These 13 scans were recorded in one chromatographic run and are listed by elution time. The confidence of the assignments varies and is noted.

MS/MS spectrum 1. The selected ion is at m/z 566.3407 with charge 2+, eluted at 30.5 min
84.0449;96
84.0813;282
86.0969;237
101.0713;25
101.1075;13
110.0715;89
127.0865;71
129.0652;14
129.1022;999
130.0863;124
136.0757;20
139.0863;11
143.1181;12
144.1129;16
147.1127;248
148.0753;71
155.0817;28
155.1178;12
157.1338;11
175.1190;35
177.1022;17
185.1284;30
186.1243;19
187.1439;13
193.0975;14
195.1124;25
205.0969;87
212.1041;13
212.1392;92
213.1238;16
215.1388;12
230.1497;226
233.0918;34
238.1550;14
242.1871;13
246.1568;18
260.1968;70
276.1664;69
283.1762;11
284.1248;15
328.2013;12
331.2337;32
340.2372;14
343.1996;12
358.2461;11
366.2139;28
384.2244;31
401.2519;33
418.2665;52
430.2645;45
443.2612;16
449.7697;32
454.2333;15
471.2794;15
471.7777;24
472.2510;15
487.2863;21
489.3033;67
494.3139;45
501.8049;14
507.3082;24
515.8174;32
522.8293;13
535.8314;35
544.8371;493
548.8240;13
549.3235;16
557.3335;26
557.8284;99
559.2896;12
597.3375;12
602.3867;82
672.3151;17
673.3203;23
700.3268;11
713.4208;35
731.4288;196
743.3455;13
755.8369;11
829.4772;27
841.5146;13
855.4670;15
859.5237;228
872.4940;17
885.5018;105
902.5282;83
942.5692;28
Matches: {"[Carbamyl]-TKKELASALK": "99%"}
Modifications: carbamylation on the N-terminus
Peak identities: 147.1127 = y1 +K; 260.1968 = y2 +L; 331.2337 = y3 +A; 418.2665 = y4 +S; 489.3033 = y5 +A; 602.3867 = y6 +L; 731.4288 = y7 +E; 366.2139 = y7++; 859.5237 = y8 +K; 430.2645 = y8++; 494.3139 = y9++ +K; 401.2519 = b3 +[Carbamyl]-TKK; 129.1022 = y1-H2O; 130.0863 = y1-NH3; 242.1871 = y2-H2O; 713.4208 = y7-H2O; 841.5146 = y8-H2O; 384.2244 = b3-NH3; 557.3335 = p-H2O++; 557.8284 = p-NH3++; 343.1996 = int. LASA; 84.0449 = imm. E-H2O; 84.0813 = imm. K-NH3; 86.0969 = imm. L/I; 101.1075 = imm. K

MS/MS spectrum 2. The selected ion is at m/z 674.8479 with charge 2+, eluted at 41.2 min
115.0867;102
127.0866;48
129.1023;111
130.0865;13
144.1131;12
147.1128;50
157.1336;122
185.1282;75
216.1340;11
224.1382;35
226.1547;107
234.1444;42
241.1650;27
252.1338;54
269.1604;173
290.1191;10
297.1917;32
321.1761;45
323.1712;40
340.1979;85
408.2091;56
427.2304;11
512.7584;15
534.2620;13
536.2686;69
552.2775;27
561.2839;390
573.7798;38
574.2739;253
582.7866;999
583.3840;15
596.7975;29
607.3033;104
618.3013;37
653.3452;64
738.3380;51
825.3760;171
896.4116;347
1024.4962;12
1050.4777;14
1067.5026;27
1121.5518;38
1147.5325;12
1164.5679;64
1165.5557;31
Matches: {"[Carbamyl]-IAPKASMAGASSSK": "85%", "IAPK[Carbamyl]ASMAGASSSK": "10%"}
Same sequence; the site is what is uncertain.
Modifications: carbamylation on the N-terminus
Peak identities under the best match: 147.1128 = y1 +K; 234.1444 = y2 +S; 321.1761 = y3 +S; 408.2091 = y4 +S; 536.2686 = y6 +GA; 607.3033 = y7 +A; 738.3380 = y8 +M; 825.3760 = y9 +S; 896.4116 = y10 +A; 1024.4962 = y11 +K; 512.7584 = y11++; 1121.5518 = y12 +P; 561.2839 = y12++; 596.7975 = y13++ +A; 130.0865 = y1-NH3; 216.1340 = y2-H2O; 552.2775 = y12-H2O++; 129.1023 = a1; 297.1917 = a3

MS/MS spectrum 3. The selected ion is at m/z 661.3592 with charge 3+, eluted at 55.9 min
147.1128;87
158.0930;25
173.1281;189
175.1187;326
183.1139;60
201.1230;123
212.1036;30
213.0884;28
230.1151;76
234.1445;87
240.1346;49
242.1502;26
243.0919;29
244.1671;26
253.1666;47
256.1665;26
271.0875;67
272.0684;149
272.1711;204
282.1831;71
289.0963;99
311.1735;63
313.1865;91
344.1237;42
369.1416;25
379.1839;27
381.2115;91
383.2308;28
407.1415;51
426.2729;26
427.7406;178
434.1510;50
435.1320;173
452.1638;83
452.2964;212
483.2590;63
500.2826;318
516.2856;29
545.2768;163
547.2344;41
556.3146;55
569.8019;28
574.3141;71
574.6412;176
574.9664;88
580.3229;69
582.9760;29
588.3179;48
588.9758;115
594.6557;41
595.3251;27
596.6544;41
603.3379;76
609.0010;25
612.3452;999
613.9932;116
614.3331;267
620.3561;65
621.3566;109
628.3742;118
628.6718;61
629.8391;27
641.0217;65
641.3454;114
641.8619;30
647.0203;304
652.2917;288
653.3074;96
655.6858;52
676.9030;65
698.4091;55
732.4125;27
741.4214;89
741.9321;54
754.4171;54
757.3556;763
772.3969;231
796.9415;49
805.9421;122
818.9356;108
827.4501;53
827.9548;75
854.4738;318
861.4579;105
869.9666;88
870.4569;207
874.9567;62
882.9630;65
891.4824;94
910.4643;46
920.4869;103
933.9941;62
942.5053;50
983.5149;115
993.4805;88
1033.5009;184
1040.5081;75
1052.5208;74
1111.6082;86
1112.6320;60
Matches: {"[Carbamyl]-VTQEEIKKEPEKPIDR": "99%"}
Modifications: carbamylation on the N-terminus
Peak identities: 175.1187 = y1 +R; 500.2826 = y4 +PID; 628.3742 = y5 +K; 854.4738 = y7 +PE; 427.7406 = y7++; 983.5149 = y8 +E; 1111.6082 = y9 +K; 556.3146 = y9++; 620.3561 = y10++ +K; 676.9030 = y11++ +I; 741.4214 = y12++ +E; 805.9421 = y13++ +E; 869.9666 = y14++ +Q; 920.4869 = y15++ +T; 158.0930 = y1-NH3; 483.2590 = y4-NH3; 732.4125 = y12-H2O++; 796.9415 = y13-H2O++; 861.4579 = y14-NH3++; 655.6858 = p-NH3+++

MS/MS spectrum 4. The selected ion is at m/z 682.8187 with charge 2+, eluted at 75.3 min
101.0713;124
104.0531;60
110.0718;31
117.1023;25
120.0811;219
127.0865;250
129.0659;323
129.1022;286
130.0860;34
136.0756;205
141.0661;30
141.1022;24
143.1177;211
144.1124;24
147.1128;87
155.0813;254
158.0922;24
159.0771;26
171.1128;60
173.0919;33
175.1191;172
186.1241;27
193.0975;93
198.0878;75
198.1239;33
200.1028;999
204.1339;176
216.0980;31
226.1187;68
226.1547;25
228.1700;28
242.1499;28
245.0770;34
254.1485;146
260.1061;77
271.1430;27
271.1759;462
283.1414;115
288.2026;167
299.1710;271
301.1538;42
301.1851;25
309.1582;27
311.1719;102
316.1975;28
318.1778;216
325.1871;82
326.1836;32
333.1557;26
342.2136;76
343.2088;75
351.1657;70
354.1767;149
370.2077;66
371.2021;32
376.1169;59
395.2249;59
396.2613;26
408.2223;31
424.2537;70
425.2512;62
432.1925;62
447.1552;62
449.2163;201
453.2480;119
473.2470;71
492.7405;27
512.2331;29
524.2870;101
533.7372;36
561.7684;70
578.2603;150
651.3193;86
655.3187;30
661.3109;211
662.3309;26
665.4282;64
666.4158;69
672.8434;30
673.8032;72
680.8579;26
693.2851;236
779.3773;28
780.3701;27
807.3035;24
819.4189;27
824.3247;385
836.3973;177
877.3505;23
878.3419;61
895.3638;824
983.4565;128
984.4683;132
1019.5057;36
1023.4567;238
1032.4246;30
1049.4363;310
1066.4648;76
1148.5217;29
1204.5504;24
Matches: {"GAAVK[Carbamyl]AMDEMNGK": "98%"}
Modifications: carbamylation on K5
Peak identities: 147.1128 = y1 +K; 204.1339 = y2 +G; 318.1778 = y3 +N; 449.2163 = y4 +M; 578.2603 = y5 +E; 693.2851 = y6 +D; 824.3247 = y7 +M; 895.3638 = y8 +A; 1066.4648 = y9 +K[Carbamyl]; 533.7372 = y9++; 129.0659 = b2 +GA; 200.1028 = b3 +A; 299.1710 = b4 +V; 129.1022 = y1-H2O; 130.0860 = y1-NH3; 186.1241 = y2-H2O; 301.1538 = y3-NH3; 432.1925 = y4-NH3; 807.3035 = y7-NH3; 877.3505 = y8-H2O; 878.3419 = y8-NH3; 1049.4363 = y9-NH3; 453.2480 = b5-NH3; 524.2870 = b6-NH3; 655.3187 = b7-NH3; 101.0713 = a2; 271.1759 = a4; 143.1177 = int. AV-CO; 171.1128 = int. AV; 242.1499 = int. AAV; 245.0770 = int. DE; 342.2136 = int. AVK[Carbamyl]; 376.1169 = int. MDE; 447.1552 = int. AMDE; 104.0531 = imm. M

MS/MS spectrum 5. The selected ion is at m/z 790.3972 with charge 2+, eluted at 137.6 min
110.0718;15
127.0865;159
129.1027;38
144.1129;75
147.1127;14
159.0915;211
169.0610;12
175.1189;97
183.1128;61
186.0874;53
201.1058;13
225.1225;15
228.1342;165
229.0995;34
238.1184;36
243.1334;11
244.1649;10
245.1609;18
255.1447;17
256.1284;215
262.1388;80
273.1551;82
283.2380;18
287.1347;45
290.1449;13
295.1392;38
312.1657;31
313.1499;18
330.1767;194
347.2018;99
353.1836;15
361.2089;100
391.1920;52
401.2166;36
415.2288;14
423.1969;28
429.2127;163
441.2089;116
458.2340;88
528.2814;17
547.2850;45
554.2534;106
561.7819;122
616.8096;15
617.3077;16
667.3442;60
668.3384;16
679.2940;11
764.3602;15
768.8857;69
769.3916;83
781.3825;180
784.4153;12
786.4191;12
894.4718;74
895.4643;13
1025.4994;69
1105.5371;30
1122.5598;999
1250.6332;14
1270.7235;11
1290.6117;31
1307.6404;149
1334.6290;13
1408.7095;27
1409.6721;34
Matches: {"[Carbamyl]-KTGQPMINLYTDR": "99%"}
Modifications: carbamylation on the N-terminus
Peak identities: 175.1189 = y1 +R; 290.1449 = y2 +D; 391.1920 = y3 +T; 554.2534 = y4 +Y; 667.3442 = y5 +L; 781.3825 = y6 +N; 894.4718 = y7 +I; 1025.4994 = y8 +M; 1122.5598 = y9 +P; 561.7819 = y9++; 1250.6332 = y10 +Q; 1307.6404 = y11 +G; 273.1551 = b2 +[Carbamyl]-KT; 330.1767 = b3 +G; 458.2340 = b4 +Q; 764.3602 = y6-NH3; 1105.5371 = y9-NH3; 616.8096 = y10-H2O++; 617.3077 = y10-NH3++; 1290.6117 = y11-NH3; 255.1447 = b2-H2O; 256.1284 = b2-NH3; 312.1657 = b3-H2O; 313.1499 = b3-NH3; 441.2089 = b4-NH3; 144.1129 = a1; 245.1609 = a2; 186.0874 = int. GQ; 201.1058 = int. PM-CO; 228.1342 = int. IN; 229.0995 = int. PM; 287.1347 = int. TGQ

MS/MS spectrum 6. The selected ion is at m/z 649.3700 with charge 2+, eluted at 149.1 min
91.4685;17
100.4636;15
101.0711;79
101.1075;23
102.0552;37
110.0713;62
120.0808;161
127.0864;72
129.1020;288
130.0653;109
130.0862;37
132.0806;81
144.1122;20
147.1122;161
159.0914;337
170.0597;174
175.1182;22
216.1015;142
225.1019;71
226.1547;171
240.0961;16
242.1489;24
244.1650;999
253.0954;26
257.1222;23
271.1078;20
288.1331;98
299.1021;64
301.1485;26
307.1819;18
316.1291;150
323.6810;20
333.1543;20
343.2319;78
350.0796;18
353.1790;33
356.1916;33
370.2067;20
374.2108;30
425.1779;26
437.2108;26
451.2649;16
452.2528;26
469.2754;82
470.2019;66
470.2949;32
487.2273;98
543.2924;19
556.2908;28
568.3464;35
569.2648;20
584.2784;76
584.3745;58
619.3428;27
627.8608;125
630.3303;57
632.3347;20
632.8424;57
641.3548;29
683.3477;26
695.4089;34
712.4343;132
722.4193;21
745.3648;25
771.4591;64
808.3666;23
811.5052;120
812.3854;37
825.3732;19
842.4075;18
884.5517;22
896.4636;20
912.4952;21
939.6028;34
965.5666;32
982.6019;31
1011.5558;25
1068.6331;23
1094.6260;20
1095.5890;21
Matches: {"[Carbamyl]-WEKVQQLVPK": "85%", "WEK[Carbamyl]VQQLVPK": "10%"}
Same sequence; the site is what is uncertain.
Modifications: carbamylation on the N-terminus
Peak identities under the best match: 147.1122 = y1 +K; 244.1650 = y2 +P; 343.2319 = y3 +V; 584.3745 = y5 +QL; 712.4343 = y6 +Q; 811.5052 = y7 +V; 939.6028 = y8 +K; 470.2949 = y8++; 1068.6331 = y9 +E; 487.2273 = b3 +[Carbamyl]-WEK; 842.4075 = b6 +VQQ; 129.1020 = y1-H2O; 130.0862 = y1-NH3; 226.1547 = y2-H2O; 695.4089 = y6-NH3; 470.2019 = b3-NH3; 569.2648 = b4-NH3; 825.3732 = b6-NH3; 242.1489 = int. QL; 257.1222 = int. QQ; 356.1916 = int. VQQ; 370.2067 = int. QQL; 469.2754 = int. VQQL; 101.0711 = imm. Q; 101.1075 = imm. K; 102.0552 = imm. E; 159.0914 = imm. W

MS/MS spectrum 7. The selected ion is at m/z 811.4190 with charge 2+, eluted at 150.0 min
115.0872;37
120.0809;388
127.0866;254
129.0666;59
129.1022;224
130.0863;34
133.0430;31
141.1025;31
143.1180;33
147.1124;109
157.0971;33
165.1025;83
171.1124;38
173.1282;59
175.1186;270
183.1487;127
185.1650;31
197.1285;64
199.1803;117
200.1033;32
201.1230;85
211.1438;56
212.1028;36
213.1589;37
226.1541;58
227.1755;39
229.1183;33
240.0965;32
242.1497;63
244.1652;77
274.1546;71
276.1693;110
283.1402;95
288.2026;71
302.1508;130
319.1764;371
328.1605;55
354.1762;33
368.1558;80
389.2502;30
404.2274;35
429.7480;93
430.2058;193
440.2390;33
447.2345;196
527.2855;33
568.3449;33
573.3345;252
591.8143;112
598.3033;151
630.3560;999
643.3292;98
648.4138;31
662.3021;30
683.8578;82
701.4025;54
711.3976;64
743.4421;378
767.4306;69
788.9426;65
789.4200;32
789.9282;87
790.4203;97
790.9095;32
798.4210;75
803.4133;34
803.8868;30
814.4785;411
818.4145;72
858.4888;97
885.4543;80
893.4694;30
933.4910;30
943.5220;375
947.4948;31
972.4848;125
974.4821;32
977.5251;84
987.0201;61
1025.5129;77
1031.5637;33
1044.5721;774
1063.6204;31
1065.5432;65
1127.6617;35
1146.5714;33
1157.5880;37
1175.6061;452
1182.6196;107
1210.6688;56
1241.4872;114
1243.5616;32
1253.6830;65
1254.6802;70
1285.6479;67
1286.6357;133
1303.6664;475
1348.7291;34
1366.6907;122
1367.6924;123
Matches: {"[Carbamyl]-FKQMTEAIGPSTIR": "99%"}
Modifications: carbamylation on the N-terminus
Peak identities: 175.1186 = y1 +R; 288.2026 = y2 +I; 389.2502 = y3 +T; 573.3345 = y5 +PS; 630.3560 = y6 +G; 743.4421 = y7 +I; 814.4785 = y8 +A; 943.5220 = y9 +E; 1044.5721 = y10 +T; 1175.6061 = y11 +M; 1303.6664 = y12 +Q; 319.1764 = b2 +[Carbamyl]-FK; 447.2345 = b3 +Q; 1157.5880 = y11-H2O; 1285.6479 = y12-H2O; 1286.6357 = y12-NH3; 643.3292 = y12-H2O++; 302.1508 = b2-NH3; 430.2058 = b3-NH3; 662.3021 = b5-NH3; 974.4821 = b8-H2O; 143.1180 = int. IG-CO; 171.1124 = int. IG; 242.1497 = int. AIG; 120.0809 = imm. F

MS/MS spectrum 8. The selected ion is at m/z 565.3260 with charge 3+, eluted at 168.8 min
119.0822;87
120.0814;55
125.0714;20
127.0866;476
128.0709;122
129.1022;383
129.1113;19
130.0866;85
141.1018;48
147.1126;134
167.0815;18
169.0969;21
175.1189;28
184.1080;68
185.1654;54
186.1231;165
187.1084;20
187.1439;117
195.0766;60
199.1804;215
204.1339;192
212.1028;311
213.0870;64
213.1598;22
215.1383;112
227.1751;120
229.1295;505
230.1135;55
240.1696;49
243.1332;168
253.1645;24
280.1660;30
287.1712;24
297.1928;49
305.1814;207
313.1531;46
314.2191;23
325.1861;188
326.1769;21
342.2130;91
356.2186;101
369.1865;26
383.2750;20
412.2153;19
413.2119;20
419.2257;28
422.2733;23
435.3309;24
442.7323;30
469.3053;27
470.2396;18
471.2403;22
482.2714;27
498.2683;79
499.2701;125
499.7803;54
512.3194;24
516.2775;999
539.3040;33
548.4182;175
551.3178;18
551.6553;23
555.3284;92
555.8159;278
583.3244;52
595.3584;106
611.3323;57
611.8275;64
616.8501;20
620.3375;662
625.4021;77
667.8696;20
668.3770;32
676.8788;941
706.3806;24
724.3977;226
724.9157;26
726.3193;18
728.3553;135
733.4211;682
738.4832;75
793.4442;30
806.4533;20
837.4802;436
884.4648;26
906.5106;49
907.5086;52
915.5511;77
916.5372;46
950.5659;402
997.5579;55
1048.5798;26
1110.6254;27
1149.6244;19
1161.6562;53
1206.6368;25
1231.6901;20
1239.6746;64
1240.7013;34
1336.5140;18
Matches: {"[Carbamyl]-GKILELLRPDPNTGK": "95%"}
Modifications: carbamylation on the N-terminus
Peak identities: 147.1126 = y1 +K; 204.1339 = y2 +G; 305.1814 = y3 +T; 419.2257 = y4 +N; 516.2775 = y5 +P; 728.3553 = y7 +PD; 884.4648 = y8 +R; 442.7323 = y8++; 499.2701 = y9++ +L; 1110.6254 = y10 +L; 555.8159 = y10++; 1239.6746 = y11 +E; 620.3375 = y11++; 676.8788 = y12++ +L; 733.4211 = y13++ +I; 229.1295 = b2 +[Carbamyl]-GK; 342.2130 = b3 +I; 129.1022 = y1-H2O; 130.0866 = y1-NH3; 186.1231 = y2-H2O; 187.1084 = y2-NH3; 287.1712 = y3-H2O; 498.2683 = y5-H2O; 611.3323 = y11-H2O++; 611.8275 = y11-NH3++; 667.8696 = y12-H2O++; 212.1028 = b2-NH3; 325.1861 = b3-NH3; 1161.6562 = b10-NH3; 314.2191 = a3; 199.1804 = int. IL-CO; 213.0870 = int. PD; 215.1383 = int. LE-CO; 227.1751 = int. IL; 243.1332 = int. LE; 356.2186 = int. ILE; 369.1865 = int. RPD; 383.2750 = int. LLR; 482.2714 = int. LRPD; 512.3194 = int. ELLR; 668.3770 = y12-H2O++ isotope

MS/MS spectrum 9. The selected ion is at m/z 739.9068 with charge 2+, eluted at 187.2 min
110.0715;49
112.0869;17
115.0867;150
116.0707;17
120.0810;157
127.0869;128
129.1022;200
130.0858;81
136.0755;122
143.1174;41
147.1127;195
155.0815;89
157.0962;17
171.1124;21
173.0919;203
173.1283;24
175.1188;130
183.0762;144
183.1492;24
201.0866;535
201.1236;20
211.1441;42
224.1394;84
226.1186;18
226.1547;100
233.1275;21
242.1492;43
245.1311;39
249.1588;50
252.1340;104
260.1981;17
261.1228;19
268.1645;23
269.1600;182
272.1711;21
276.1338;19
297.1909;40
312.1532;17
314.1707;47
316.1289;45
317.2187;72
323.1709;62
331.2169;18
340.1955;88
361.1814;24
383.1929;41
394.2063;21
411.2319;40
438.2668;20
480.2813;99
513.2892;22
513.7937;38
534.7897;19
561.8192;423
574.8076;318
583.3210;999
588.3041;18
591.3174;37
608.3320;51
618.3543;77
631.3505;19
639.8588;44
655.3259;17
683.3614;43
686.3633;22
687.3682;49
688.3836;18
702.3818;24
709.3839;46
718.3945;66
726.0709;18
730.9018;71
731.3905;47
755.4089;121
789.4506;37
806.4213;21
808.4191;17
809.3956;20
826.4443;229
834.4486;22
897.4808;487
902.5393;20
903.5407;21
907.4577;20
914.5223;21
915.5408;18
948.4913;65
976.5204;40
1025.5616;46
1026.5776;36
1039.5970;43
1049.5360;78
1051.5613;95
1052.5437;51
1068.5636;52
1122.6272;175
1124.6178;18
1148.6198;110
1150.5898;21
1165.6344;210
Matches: {"EALPK[Carbamyl]AAFQYGIK": "99%"}
Modifications: carbamylation on K5
Peak identities: 147.1127 = y1 +K; 260.1981 = y2 +I; 317.2187 = y3 +G; 480.2813 = y4 +Y; 755.4089 = y6 +FQ; 826.4443 = y7 +A; 897.4808 = y8 +A; 534.7897 = y9++ +K[Carbamyl]; 1165.6344 = y10 +P; 583.3210 = y10++; 639.8588 = y11++ +L; 201.0866 = b2 +EA; 314.1707 = b3 +L; 129.1022 = y1-H2O; 130.0858 = y1-NH3; 591.3174 = y5-NH3; 1051.5613 = y9-NH3; 574.8076 = y10-NH3++; 631.3505 = y11-NH3++; 183.0762 = b2-H2O; 173.0919 = a2; 730.9018 = p-H2O++; 731.3905 = p-NH3++; 143.1174 = int. GI-CO; 171.1124 = int. GI; 183.1492 = int. LP-CO; 211.1441 = int. LP; 269.1600 = int. PK[Carbamyl]; 276.1338 = int. FQ; 340.1955 = int. PK[Carbamyl]A; 411.2319 = int. PK[Carbamyl]AA; 686.3633 = int. PK[Carbamyl]AAFQ; 120.0810 = imm. F; 136.0755 = imm. Y

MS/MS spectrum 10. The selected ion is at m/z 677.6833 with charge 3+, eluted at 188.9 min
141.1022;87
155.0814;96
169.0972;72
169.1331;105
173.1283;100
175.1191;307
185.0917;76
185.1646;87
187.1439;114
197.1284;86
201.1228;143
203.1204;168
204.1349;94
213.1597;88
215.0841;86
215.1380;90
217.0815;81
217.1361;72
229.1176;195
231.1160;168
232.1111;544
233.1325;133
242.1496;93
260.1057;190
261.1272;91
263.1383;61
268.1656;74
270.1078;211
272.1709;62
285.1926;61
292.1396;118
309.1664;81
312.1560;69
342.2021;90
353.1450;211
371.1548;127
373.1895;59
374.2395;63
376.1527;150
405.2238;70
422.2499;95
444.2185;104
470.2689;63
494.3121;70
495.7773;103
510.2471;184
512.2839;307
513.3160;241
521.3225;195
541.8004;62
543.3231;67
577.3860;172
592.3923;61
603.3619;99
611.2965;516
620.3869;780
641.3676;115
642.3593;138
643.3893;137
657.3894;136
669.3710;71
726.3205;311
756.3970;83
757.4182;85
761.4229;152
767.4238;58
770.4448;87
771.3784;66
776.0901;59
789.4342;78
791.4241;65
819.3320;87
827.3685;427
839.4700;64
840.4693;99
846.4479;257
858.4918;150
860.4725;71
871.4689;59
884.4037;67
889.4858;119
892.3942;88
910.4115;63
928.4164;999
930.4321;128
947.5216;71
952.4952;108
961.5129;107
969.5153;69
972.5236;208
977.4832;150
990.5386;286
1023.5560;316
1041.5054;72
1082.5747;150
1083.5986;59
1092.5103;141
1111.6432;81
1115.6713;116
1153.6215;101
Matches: {"[Carbamyl]-KHLVVPGDTITTDTGFMR": "99%"}
Modifications: carbamylation on the N-terminus
Peak identities: 175.1191 = y1 +R; 510.2471 = y4 +GFM; 611.2965 = y5 +T; 726.3205 = y6 +D; 827.3685 = y7 +T; 928.4164 = y8 +T; 1041.5054 = y9 +I; 309.1664 = b2 +[Carbamyl]-KH; 422.2499 = b3 +L; 521.3225 = b4 +V; 620.3869 = b5 +V; 889.4858 = b8 +PGD; 990.5386 = b9 +T; 495.7773 = b9++; 910.4115 = y8-H2O; 292.1396 = b2-NH3; 405.2238 = b3-NH3; 603.3619 = b5-NH3; 871.4689 = b8-H2O; 972.5236 = b9-H2O; 592.3923 = a5; 270.1078 = int. PGD; 371.1548 = int. PGDT

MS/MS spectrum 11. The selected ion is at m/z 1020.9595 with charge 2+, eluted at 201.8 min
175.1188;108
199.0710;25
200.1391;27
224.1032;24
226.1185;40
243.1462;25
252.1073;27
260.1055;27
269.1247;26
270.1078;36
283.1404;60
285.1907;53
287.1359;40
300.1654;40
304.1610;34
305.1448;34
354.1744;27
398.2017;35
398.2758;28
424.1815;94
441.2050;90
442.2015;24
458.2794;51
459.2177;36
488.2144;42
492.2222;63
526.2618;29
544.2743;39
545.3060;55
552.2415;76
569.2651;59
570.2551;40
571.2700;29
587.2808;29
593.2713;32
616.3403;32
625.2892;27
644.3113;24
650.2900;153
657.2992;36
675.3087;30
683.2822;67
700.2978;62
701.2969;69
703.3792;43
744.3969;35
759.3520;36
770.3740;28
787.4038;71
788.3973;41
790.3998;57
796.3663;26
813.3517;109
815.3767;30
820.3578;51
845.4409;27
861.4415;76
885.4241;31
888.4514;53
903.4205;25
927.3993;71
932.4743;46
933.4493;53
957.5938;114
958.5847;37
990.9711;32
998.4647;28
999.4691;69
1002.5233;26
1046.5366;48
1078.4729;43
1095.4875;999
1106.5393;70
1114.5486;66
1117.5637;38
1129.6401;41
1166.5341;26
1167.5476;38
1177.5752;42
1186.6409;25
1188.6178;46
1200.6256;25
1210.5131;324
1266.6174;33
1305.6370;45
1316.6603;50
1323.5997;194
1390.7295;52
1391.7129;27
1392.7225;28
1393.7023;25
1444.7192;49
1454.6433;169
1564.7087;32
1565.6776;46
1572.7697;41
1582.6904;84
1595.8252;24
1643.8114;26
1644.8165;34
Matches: {"[Carbamyl]-ESAKQMLDPANYGTGMER": "65%", "ESAK[Carbamyl]QMLDPANYGTGMER": "35%"}
Same sequence; the site is what is uncertain.
Peak identities under the best match: 175.1188 = y1 +R; 304.1610 = y2 +E; 492.2222 = y4 +GM; 593.2713 = y5 +T; 650.2900 = y6 +G; 813.3517 = y7 +Y; 927.3993 = y8 +N; 1095.4875 = y10 +PA; 1210.5131 = y11 +D; 1323.5997 = y12 +L; 1454.6433 = y13 +M; 1582.6904 = y14 +Q; 459.2177 = b4; 587.2808 = b5 +Q; 287.1359 = y2-NH3; 1078.4729 = y10-NH3; 1565.6776 = y14-NH3; 441.2050 = b4-H2O; 569.2651 = b5-H2O; 570.2551 = b5-NH3; 701.2969 = b6-NH3; 200.1391 = int. AK; 260.1055 = int. QM; 283.1404 = int. PAN; 488.2144 = int. QMLD
Probably mixed in: TSPVTASDPAGPSYAAATLQASSAASSASPVSR (3+, m/z 1021.83): 545.3060 = y5; 616.3403 = y6; 759.3520 = b8; 790.3998 = y8; 861.4415 = y9; 932.4743 = y10; 1106.5393 = y12; 1177.5752 = y13; 1305.6370 = y14

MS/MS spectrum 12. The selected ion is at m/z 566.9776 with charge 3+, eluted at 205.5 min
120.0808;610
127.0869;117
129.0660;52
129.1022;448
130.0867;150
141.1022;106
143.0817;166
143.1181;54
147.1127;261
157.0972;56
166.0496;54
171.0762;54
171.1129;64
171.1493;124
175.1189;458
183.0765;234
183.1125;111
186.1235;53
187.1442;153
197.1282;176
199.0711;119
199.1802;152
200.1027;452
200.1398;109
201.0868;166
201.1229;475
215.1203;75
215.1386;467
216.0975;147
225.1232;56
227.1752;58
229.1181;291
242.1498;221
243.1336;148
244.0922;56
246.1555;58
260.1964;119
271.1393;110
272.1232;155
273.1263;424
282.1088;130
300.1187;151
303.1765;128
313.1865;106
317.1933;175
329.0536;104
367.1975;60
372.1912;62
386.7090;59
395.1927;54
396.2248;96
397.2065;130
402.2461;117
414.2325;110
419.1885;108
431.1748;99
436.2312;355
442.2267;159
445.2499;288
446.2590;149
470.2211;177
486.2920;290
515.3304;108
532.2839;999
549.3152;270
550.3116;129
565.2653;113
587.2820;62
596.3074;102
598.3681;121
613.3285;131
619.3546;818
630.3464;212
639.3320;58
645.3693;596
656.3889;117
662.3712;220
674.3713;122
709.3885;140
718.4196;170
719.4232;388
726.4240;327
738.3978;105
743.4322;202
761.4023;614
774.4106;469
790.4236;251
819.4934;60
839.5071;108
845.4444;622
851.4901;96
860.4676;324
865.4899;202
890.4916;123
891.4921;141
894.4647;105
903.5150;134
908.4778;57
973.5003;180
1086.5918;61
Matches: {"AQLEK[Carbamyl]LQAEISQAAR": "90%", "[Carbamyl]-AQLEKLQAEISQAAR": "10%"}
Same sequence; the site is what is uncertain.
Modifications: carbamylation on K5
Peak identities under the best match: 175.1189 = y1 +R; 246.1555 = y2 +A; 317.1933 = y3 +A; 445.2499 = y4 +Q; 532.2839 = y5 +S; 645.3693 = y6 +I; 774.4106 = y7 +E; 845.4444 = y8 +A; 973.5003 = y9 +Q; 1086.5918 = y10 +L; 200.1027 = b2 +AQ; 313.1865 = b3 +L; 442.2267 = b4 +E; 613.3285 = b5 +K[Carbamyl]; 183.0765 = b2-NH3; 596.3074 = b5-NH3; 709.3885 = b6-NH3; 908.4778 = b8-NH3; 414.2325 = a4; 271.1393 = int. QAA

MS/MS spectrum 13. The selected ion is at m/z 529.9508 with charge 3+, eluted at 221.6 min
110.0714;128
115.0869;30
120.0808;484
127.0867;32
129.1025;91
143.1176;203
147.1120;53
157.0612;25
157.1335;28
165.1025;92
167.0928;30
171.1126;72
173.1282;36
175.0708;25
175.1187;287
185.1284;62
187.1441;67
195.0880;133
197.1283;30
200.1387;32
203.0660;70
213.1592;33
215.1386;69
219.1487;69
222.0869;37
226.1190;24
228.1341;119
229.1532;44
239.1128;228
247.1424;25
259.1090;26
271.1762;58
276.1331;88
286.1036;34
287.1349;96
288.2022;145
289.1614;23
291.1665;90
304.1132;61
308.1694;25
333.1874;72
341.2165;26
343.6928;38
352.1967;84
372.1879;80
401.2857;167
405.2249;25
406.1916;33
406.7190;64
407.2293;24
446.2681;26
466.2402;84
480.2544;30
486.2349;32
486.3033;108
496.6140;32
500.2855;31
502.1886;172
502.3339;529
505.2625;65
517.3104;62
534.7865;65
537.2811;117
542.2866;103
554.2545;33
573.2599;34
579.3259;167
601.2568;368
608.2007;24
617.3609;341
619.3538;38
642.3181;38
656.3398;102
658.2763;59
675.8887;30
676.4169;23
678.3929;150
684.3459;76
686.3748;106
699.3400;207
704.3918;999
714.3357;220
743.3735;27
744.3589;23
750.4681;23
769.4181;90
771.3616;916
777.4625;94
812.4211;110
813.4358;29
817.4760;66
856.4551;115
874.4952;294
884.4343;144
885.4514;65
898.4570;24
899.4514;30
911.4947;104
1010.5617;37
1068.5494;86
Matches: {"N[Deamidated]DRDVLGISDTLIR": "99%"}
Modifications: deamidation on N1
Peak identities: 175.1187 = y1 +R; 288.2022 = y2 +I; 401.2857 = y3 +L; 502.3339 = y4 +T; 617.3609 = y5 +D; 704.3918 = y6 +S; 817.4760 = y7 +I; 874.4952 = y8 +G; 502.1886 = b4; 601.2568 = b5 +V; 714.3357 = b6 +L; 771.3616 = b7 +G; 271.1762 = y2-NH3; 686.3748 = y6-H2O; 343.6928 = y6-H2O++; 203.0660 = a2; 573.2599 = a5; 143.1176 = int. LG-CO; 171.1126 = int. LG; 187.1441 = int. TL-CO; 197.1283 = int. TL-H2O; 213.1592 = int. VL; 215.1386 = int. TL; 286.1036 = int. SDT-H2O; 304.1132 = int. SDT

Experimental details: Sample: Homo sapiens. Recorded for this sample: strain: LoVo. Enzyme: trypsin. MS2 fragmentation method: HCD.